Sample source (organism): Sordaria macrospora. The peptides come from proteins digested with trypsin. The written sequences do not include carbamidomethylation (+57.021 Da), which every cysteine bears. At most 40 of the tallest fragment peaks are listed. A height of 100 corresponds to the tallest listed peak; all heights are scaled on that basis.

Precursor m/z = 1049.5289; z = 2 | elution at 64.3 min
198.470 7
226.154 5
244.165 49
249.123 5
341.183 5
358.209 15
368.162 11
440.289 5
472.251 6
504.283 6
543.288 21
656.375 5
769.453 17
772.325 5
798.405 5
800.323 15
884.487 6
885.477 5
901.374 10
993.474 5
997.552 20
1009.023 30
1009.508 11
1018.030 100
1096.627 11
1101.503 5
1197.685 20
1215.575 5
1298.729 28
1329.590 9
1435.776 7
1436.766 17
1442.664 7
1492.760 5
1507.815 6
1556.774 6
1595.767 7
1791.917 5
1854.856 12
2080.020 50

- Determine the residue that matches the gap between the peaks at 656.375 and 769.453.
  A gap of 113.078 fits leucine or isoleucine (L/I), residue mass 113.084.

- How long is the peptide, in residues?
  The peptide is 19 residues long.

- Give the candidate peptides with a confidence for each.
  ISM(ox)EDAHTTVLDLLANNPK, 99%

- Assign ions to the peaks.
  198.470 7 ?
226.154 5 y2-H2O
244.165 49 y2
249.123 5 ?
341.183 5 y3-NH3
358.209 15 y3
368.162 11 ?
440.289 5 ?
472.251 6 y4
504.283 6 ?
543.288 21 y5
656.375 5 y6
769.453 17 y7
772.325 5 a7
798.405 5 ?
800.323 15 b7
884.487 6 y8
885.477 5 ?
901.374 10 b8
993.474 5 ?
997.552 20 y9
1009.023 30 ?
1009.508 11 ?
1018.030 100 ?
1096.627 11 y10
1101.503 5 b10
1197.685 20 y11
1215.575 5 ?
1298.729 28 y12
1329.590 9 b12
1435.776 7 y13
1436.766 17 ?
1442.664 7 b13
1492.760 5 ?
1507.815 6 ?
1556.774 6 ?
1595.767 7 ?
1791.917 5 ?
1854.856 12 b17
2080.020 50 ?

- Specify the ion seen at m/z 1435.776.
  The identity of the m/z 1435.776 peak is y13: the last 13 residues (HTTVLDLLANNPK), charge 1+.